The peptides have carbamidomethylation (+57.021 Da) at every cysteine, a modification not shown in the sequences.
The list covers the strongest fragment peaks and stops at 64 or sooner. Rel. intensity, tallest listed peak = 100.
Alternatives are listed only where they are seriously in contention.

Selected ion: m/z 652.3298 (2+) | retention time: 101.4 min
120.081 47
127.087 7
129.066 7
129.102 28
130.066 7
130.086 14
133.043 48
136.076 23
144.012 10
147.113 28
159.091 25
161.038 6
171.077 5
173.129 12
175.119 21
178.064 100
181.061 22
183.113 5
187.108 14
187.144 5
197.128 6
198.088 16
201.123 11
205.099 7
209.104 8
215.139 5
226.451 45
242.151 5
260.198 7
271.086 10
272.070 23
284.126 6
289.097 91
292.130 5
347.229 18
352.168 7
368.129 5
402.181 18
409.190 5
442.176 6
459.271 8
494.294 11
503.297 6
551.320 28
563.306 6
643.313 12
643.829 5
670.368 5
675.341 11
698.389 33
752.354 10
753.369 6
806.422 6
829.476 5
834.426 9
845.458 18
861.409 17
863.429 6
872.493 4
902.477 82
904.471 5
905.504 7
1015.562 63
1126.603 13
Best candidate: CQLGFFGFSIK (0.99)
Modified residues: only the fixed ones
Monoisotopic mass: 1302.6431 Da
Explained intensity: 58%
Protein: Laminin subunit gamma-3 (LAMC3, Q9Y6N6)
Location: 950-960
Protein's organism: Homo sapiens
Stretches of unproven order: C1-Q2
Ion assignments: 289.10 b2; 902.48 y8; 1015.56 y9; 133.04 a1; 120.08 imm F; 698.39 y6; 129.10 y1-H2O; 551.32 y5; 147.11 y1; 272.07 b2-NH3; 402.18 b3; 347.23 y3; 845.46 y7; 130.09 y1-NH3; 1126.60 y10-NH3; 173.13 internal-SI-CO; 494.29 y4; 201.12 internal-SI; 271.09 b2-H2O; 260.20 y2; 205.10 internal-GF; 352.17 internal-GFF; 563.31 y10-H2O++; 442.18 b4-NH3; 242.15 internal-QL; 183.11 internal-SI-H2O; 292.13 internal-GFS; 409.19 internal-GFFG

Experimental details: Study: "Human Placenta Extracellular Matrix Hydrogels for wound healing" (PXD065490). Biological source: Homo sapiens. Experimental condition: material: decellularized placental extracellular matrix. The digestion used trypsin. Instrument of acquisition: Orbitrap Exploris 480.